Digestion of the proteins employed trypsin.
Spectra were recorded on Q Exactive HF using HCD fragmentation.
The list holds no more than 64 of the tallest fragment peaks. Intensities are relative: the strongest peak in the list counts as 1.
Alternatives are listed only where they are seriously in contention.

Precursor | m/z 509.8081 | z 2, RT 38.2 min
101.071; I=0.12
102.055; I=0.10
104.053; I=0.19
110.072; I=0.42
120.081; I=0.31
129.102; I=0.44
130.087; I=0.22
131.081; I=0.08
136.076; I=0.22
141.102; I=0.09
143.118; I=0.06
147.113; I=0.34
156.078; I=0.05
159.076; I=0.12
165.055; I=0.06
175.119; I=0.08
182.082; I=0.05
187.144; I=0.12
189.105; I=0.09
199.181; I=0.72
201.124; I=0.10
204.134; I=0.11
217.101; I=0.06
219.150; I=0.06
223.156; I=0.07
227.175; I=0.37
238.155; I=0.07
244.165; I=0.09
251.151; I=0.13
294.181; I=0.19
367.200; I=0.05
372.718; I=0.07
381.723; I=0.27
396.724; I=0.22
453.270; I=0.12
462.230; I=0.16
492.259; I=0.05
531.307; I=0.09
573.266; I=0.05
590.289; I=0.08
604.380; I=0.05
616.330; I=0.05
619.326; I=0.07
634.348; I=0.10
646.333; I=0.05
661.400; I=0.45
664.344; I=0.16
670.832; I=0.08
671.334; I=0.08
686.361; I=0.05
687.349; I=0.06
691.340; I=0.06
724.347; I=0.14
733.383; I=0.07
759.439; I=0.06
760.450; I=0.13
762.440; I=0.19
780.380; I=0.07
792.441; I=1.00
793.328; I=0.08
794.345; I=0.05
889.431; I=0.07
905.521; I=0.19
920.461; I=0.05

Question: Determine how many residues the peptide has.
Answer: Residues: 9.

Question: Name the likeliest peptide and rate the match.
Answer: ILMGSTLRK [firm, 98%]

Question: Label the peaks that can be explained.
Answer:
147.11 y1
604.38 y5
661.40 y6
792.44 y7
396.72 y7++
905.52 y8
453.27 y8++
227.18 b2
129.10 y1-H2O
130.09 y1-NH3
294.18 y5-NH3++
199.18 a2
104.05 Imm-M

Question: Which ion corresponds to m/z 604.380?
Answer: Ion: y5. m/z: 604.380. Corresponds to the last 5 residues (STLRK), charge 1+.

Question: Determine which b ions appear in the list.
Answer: b2.

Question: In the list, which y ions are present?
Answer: y1, y5, y6, y7 and y8.

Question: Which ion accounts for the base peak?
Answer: m/z 792.441: y7, the last 7 residues (MGSTLRK), charge 1+.